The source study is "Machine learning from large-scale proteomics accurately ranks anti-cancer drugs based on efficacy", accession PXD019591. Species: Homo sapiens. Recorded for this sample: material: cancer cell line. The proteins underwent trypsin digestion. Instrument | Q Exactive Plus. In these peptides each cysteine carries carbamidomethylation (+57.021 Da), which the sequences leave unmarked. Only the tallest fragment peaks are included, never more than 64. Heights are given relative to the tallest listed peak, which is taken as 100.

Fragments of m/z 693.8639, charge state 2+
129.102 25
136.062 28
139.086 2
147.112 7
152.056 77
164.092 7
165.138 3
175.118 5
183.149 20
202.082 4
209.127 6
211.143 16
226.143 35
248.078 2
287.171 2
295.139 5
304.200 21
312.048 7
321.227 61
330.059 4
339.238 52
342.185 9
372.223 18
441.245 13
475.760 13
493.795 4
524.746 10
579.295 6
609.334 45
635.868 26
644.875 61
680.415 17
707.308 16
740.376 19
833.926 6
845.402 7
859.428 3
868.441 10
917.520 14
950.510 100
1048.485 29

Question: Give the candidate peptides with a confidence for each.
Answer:
  KPIPIMPAS[+79.9663]PQK | 0.99

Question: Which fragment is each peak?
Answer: 147.112 is y1, 372.223 is y3, 707.308 is y6, 1048.485 is y9, 524.746 is y9 2+, 339.238 is b3, 680.415 is b6, 129.102 is y1-H2O, 441.245 is y4-H3PO4, 609.334 is y6-H3PO4, 740.376 is y7-H3PO4, 950.510 is y9-H3PO4, 475.760 is y9-H3PO4 2+, 209.127 is b2-NH3, 321.227 is b3-H2O, 917.520 is b9-H3PO4, 644.875 is precursor-H3PO4 2+, 183.149 is int. PI-CO, 211.143 is int. PI, 342.185 is int. PIM

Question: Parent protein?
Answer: Dynamin-1-like protein (DNM1L, O00429), residues 608 to 619.

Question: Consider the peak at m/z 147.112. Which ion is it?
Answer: m/z 147.112 corresponds to y1, i.e. the last residue (K), charge 1+.